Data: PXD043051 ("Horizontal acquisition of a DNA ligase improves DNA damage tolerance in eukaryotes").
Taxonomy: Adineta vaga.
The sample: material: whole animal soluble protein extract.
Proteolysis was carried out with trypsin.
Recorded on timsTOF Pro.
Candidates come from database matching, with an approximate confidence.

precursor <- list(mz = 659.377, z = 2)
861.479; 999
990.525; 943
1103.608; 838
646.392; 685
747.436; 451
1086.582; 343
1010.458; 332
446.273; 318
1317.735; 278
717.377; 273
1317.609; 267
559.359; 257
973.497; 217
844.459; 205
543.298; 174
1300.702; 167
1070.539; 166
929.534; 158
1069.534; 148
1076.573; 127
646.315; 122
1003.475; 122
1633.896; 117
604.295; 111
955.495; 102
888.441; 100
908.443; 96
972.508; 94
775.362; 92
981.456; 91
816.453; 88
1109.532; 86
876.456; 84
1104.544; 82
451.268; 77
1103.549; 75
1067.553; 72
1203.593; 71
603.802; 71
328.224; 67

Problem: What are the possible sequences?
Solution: TLLENTSITIGR 99%

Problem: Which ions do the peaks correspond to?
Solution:
m/z 328.224: b3
m/z 446.273: y4
m/z 543.298: y10-H2O²⁺
m/z 559.359: y5
m/z 646.392: y6
m/z 747.436: y7
m/z 844.459: y8-NH3
m/z 861.479: y8
m/z 972.508: y9-H2O
m/z 973.497: y9-NH3
m/z 990.525: y9
m/z 1086.582: y10-NH3
m/z 1103.608: y10
m/z 1317.735: p